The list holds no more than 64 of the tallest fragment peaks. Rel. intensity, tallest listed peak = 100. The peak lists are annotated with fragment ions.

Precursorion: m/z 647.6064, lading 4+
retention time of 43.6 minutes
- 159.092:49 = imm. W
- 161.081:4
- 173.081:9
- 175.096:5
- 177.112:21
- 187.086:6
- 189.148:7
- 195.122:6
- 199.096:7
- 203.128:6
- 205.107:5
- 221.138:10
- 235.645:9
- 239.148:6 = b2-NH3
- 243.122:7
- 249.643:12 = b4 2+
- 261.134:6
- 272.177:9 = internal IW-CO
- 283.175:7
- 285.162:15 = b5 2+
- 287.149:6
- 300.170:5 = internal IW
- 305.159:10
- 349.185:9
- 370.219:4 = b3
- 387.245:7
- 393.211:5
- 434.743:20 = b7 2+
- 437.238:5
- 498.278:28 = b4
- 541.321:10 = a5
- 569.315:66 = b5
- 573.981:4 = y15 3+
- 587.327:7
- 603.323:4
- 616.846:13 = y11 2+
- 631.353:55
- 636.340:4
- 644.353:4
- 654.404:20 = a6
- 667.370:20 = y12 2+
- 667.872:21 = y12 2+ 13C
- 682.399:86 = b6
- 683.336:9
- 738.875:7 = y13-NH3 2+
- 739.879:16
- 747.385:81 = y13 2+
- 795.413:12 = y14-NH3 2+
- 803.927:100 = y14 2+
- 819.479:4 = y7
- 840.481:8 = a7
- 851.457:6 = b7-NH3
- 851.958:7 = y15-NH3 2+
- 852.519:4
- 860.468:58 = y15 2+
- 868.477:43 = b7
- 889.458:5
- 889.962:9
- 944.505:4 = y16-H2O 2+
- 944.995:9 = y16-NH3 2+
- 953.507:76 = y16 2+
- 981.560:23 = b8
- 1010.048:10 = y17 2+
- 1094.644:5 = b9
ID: RVNQAIWLLC[Carbamidomethyl]TGAREAAFRNIK
Match confidence: 0.45
Runners-up: RVNQAIWLIC[Carbamidomethyl]TGAREAAFRNIK, probability 0.45
Mass alone cannot separate the I and L versions.
Neutral mass: 2586.396 Da

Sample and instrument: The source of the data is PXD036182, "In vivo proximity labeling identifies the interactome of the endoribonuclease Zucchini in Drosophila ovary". Sample: Drosophila melanogaster. Conditions of this sample: material: ovary; extract: streptavidin-enriched biotinylated peptides. Proteins were subjected to digestion with trypsin. Run on Orbitrap Eclipse, fragmented with HCD.